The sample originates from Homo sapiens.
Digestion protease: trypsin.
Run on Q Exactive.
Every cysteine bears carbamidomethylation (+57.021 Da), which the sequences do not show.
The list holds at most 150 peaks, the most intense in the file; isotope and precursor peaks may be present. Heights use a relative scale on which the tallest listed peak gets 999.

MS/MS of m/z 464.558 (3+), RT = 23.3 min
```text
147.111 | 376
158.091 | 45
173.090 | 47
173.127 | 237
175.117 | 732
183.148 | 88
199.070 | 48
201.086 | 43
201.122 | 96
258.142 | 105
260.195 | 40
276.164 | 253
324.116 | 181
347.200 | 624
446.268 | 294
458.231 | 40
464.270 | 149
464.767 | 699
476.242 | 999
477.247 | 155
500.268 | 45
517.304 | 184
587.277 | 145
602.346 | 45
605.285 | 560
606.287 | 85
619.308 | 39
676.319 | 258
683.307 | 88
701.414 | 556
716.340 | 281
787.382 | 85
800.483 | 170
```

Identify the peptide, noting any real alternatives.
* KQ(deam)ELSEAEQ(deam)ATR | 0.98

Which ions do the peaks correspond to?
175.117	y1
276.164	y2
347.200	y3
476.242	y4
605.285	y5
676.319	y6
258.142	b2
500.268	b4
716.340	b6
787.382	b7
158.091	y1-NH3
458.231	y4-H2O
587.277	y5-H2O
173.090	AT internal
173.127	LS-CO internal
201.086	EA internal
201.122	LS internal
477.247	y4+i
606.287	y5+i

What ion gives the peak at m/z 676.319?
Ion y6 is the peak at m/z 676.319: the last 6 residues (AEQATR), charge 1+.

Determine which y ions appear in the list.
y1, y2, y3, y4, y5 and y6.

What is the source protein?
Complement C3 (C3, P01024), residues 428 to 439.

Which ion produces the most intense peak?
That's y4 at m/z 476.242, in other words the last 4 residues (QATR), charge 1+.